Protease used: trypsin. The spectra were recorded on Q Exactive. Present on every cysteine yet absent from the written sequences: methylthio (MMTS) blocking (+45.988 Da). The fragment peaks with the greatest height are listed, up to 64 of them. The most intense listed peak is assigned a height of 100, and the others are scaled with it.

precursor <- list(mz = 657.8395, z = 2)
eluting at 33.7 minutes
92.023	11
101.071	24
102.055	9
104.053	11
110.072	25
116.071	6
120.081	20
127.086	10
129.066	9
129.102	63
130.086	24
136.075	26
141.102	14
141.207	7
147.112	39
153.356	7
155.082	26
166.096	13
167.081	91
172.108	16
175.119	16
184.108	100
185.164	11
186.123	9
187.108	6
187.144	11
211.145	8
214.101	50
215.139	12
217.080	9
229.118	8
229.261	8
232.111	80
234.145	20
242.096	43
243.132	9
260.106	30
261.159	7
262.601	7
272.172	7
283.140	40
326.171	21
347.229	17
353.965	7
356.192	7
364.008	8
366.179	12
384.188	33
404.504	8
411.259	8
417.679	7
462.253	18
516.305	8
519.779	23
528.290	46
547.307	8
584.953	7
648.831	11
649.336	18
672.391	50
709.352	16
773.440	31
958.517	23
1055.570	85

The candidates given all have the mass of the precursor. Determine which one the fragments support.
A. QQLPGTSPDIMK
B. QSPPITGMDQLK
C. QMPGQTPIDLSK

The answer is QMPGQTPIDLSK, option C. Matching the b and y ions to the spectrum gives 1 for A, 1 for B and 10 for C.

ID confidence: near certain
Annotated peaks: a1 = 101.071; immonium M = 104.053; PG-CO internal = 127.086; y1-H2O = 129.102; y1-NH3 = 130.086; y1 = 147.112; PG internal = 155.082; PI internal = 211.145; ID internal = 229.118; a2 = 232.111; y2 = 234.145; b2-H2O = 242.096; b2 = 260.106; PGQ internal = 283.140; PID internal = 326.171; y3 = 347.229; PGQT internal = 384.188; y4 = 462.253; y10-NH3²⁺ = 519.779; y10²⁺ = 528.290; precursor-H2O²⁺ = 648.831; y6 = 672.391; y7 = 773.440; y9 = 958.517; y10 = 1055.570